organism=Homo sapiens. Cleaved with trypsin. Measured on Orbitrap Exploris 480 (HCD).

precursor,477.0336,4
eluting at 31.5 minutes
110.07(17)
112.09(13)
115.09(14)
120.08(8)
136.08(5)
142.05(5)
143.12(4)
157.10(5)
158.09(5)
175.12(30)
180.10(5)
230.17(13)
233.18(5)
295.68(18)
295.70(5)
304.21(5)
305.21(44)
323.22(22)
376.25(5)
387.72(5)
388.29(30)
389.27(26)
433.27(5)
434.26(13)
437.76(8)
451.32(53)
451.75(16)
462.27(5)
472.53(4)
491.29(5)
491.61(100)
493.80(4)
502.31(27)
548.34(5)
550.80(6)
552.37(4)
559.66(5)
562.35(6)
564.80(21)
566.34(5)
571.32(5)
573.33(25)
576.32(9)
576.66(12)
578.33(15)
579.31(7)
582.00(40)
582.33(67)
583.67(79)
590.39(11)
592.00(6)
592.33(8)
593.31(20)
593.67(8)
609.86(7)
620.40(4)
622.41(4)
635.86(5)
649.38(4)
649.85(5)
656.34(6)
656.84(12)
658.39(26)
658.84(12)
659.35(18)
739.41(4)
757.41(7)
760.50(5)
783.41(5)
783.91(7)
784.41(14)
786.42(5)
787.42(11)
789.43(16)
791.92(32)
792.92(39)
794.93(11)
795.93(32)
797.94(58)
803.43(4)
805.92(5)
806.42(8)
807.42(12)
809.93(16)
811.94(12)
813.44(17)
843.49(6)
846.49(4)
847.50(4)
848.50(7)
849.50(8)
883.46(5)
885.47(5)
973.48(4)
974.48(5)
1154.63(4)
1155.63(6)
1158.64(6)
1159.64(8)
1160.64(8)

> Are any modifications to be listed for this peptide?
Yes. Mods: a TMTpro tag on the N-terminus and a TMTpro tag on K11.

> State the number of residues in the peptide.
11 residues.

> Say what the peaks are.
| m/z | ion |
|---|---|
| 451.32 | y(1) +K(tmtpro) |
| 304.21 | y(2)++ +R |
| 389.27 | y(4)++ +GL |
| 502.31 | y(6)++ +PE |
| 566.34 | y(7)++ +Q |
| 609.86 | y(8)++ +S |
| 658.39 | y(9)++ +P |
| 491.29 | y(10)+++ +R |
| 434.26 | b(1) +(tmtpro)-E |
| 295.68 | b(2)++ +R |
| 387.72 | b(4)++ +PS |
| 451.75 | b(5)++ +Q |
| 564.80 | b(7)++ +PE |
| 593.31 | b(8)++ +G |
| 649.85 | b(9)++ +L |
| 590.39 | y(2)-NH3 |
| 295.70 | y(2)-NH3++ |
| 760.50 | y(4)-NH3 |
| 493.80 | y(6)-NH3++ |
| 649.38 | y(9)-H2O++ |
| 573.33 | b(2)-NH3 |
| 757.41 | b(4)-NH3 |
| 885.47 | b(5)-NH3 |
| 472.53 | parent-H2O++++ |
| 112.09 | imm. R-NH3 |
| 305.21 | cleaved tag |

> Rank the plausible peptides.
1. (tmtpro)-ERPSQPEGLRK(tmtpro) (99%)

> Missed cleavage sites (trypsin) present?
The sequence shows 1: after R10.

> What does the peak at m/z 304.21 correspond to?
What appears at m/z 304.21 is y(2)++, namely the last 2 residues (RK), charge 2+.

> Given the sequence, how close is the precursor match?
The calculated m/z equals 477.0345; accordingly, the error equals -1.9 ppm.